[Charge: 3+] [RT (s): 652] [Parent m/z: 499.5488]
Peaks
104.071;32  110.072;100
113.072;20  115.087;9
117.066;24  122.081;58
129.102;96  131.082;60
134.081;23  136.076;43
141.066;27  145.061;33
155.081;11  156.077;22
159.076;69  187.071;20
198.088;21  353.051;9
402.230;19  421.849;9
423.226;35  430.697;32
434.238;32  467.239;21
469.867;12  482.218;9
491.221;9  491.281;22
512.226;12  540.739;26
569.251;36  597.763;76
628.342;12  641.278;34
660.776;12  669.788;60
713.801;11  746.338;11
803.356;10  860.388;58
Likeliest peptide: ASGSGGGYGGGSGKSSHS
Confidence: 99%
Formula: C58H89N21O26
Monoisotopic mass: 1495.6288 Da
Mass error: -2.8 ppm
Source protein: Keratin, type I cytoskeletal 9 (KRT9, P35527)
Measured neutral mass: 1495.625 Da
Peaks accounted for: immonium H (110.072) | internal SG-CO (117.066) | a2 (131.082) | immonium Y (136.076) | b2-H2O (141.066) | internal SG (145.061) | b2 (159.076) | b3-H2O (198.088) | y10^2 (430.697) | y11^2 (512.226) | b14^2 (540.739) | y13^2 (569.251) | y14^2 (597.763) | y15^2 (641.278) | y16^2 (669.788) | y8 (746.338) | y10 (860.388)

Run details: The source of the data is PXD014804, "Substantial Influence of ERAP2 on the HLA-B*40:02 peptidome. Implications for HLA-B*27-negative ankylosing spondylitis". The sample was taken from Homo sapiens. Experimental condition: strain: HMy2.C1R transfected with HLA-B*40:02; material: B lymphoblastoid cells; extract: HLA class I-bound peptides (W6/32 immunoaffinity, acid elution). The samples were not digested with a protease. How were the spectra acquired? On Q Exactive, using HCD.